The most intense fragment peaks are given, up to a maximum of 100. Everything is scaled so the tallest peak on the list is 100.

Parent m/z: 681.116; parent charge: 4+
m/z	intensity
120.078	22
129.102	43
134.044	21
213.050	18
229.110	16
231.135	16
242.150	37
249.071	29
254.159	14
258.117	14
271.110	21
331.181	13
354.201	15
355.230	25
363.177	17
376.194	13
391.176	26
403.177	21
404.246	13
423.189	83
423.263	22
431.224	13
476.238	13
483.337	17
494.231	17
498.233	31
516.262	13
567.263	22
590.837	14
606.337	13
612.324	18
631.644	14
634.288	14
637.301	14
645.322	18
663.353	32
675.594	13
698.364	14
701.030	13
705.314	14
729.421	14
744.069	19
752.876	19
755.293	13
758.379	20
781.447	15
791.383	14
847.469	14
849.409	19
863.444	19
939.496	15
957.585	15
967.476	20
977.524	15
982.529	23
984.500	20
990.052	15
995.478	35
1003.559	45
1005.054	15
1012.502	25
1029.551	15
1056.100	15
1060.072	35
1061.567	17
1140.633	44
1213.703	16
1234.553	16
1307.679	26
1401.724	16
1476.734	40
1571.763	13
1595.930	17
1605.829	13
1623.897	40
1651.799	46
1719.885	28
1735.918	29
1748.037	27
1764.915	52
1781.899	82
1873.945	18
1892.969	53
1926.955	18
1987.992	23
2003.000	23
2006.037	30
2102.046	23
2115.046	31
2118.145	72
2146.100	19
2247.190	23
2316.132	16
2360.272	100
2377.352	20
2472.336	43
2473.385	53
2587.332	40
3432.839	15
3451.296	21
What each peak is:
120.078 immonium F
134.044 y1
249.071 y2
254.159 b2
355.230 int. IIQ
363.177 b6 2+
498.233 b4
516.262 int. WKSN
631.644 b15 3+
637.301 b5-NH3
698.364 y6-H2O
752.876 b12 2+
863.444 b21 3+
939.496 y15-H2O 2+
957.585 y8
984.500 a8
990.052 y16-H2O 2+
995.478 b8-NH3
1003.559 b16 2+
1012.502 b8
1060.072 b17 2+
1140.633 b9
1651.799 b13
1764.915 b14
1892.969 b15
1987.992 b16-H2O
2006.037 b16
2102.046 b17-NH3
2247.190 b18
2360.272 b19
2473.385 b20
Ranked matches:
- PREDRATWKSNYFLKIIQLLDD (very high)
Theoretical neutral mass: 2720.4286 Da; Cleavages seen: 15 of 21; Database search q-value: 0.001; Measured neutral mass: 2720.435 Da; Residues whose order the peaks leave open: P1-R2, E3-D4, R5-A6, T7-W8, S10-Y12

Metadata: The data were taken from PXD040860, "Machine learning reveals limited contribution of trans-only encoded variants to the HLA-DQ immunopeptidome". Organism(s): Homo sapiens. Sample conditions: run type: fraction series; strain: IHW09013; material: HLA-homozygous B lymphoblastoid cells; medium: RPMI with 15% fetal bovine serum and sodium pyruvate; extract: HLA-DQ-bound peptides (SPVL3 antibody affinity eluate); fraction: RP-HPLC fraction 28. These are peptides measured without any protease digest. Which instrument? TripleTOF 5600.